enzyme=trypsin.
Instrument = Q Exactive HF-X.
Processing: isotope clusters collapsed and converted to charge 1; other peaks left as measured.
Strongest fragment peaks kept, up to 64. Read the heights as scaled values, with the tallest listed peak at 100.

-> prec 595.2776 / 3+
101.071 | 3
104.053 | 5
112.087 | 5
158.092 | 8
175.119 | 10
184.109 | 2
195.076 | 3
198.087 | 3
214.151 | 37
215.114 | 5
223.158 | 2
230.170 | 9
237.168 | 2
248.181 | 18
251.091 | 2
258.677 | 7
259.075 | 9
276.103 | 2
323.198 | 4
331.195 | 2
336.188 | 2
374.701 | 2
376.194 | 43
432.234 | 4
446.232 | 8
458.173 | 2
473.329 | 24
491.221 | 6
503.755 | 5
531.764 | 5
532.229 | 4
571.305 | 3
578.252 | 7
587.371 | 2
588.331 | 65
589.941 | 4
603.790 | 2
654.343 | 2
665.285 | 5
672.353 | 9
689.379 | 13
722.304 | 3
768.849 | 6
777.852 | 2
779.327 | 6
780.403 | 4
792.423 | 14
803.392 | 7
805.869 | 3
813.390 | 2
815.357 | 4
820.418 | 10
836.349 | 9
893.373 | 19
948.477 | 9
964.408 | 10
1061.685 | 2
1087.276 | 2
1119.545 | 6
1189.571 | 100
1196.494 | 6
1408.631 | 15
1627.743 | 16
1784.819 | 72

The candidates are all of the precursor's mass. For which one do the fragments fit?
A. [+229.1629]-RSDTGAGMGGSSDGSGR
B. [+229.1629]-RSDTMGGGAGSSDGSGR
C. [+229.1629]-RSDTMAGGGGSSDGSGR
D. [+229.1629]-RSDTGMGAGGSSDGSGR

Option C, [+229.1629]-RSDTMAGGGGSSDGSGR.

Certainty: firm, 99%
Peak assignments:
y1	175.119
y4	376.194
y5	491.221
y6	578.252
y7	665.285
y8	722.304
y9	779.327
y10	836.349
y11	893.373
y12	964.408
y14	1196.494
b3	588.331
b4	689.379
b5	820.418
b6^2	446.232
b7	948.477
b9^2	531.764
b10	1119.545
b11^2	603.790
b13	1408.631
y1-NH3	158.092
y2-NH3	215.114
b3-NH3	571.305
b4-NH3	672.353
b4-H2O^2	336.188
b5-NH3	803.392
a5	792.423
immonium M	104.053
immonium R-NH3	112.087
cleaved tag	230.170